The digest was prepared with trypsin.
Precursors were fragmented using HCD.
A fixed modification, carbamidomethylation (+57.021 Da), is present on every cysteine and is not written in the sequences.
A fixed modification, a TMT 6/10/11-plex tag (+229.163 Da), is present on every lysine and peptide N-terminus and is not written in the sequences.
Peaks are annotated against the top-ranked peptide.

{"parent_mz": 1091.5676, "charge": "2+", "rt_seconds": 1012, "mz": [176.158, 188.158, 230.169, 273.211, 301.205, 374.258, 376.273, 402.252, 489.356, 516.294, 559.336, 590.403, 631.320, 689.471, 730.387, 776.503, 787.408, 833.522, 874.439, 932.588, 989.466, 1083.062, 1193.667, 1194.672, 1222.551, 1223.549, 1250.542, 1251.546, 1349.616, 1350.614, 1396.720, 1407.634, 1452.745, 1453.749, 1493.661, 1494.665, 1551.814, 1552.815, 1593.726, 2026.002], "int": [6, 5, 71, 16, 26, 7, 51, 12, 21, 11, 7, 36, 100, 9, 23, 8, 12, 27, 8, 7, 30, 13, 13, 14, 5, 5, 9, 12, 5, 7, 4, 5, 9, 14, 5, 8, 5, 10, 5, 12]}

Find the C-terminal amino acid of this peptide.
Lysine, K.

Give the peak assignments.
ion	m/z
whole tag	230.17
a1	273.21
b1	301.21
a2	374.26
y1	376.27
b2	402.25
y2	489.36
b3	516.29
y3	590.40
b4	631.32
y4	689.47
b5	730.39
y5	776.50
b6	787.41
y6	833.52
b7	874.44
y7	932.59
b8	989.47
parent-NH3 2+	1083.06
y9	1193.67
y9 isotope	1194.67
a10	1222.55
a10 isotope	1223.55
b10	1250.54
b10 isotope	1251.55
b11	1349.62
b11 isotope	1350.61
y12	1452.75
y12 isotope	1453.75
b13	1493.66
b13 isotope	1494.67
y13	1551.81

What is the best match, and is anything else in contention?
ATNDVGSDTCVGSVTLK
Est. probability: 0.99

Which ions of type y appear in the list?
y1, y2, y3, y4, y5, y6, y7, y9, y12 and y13.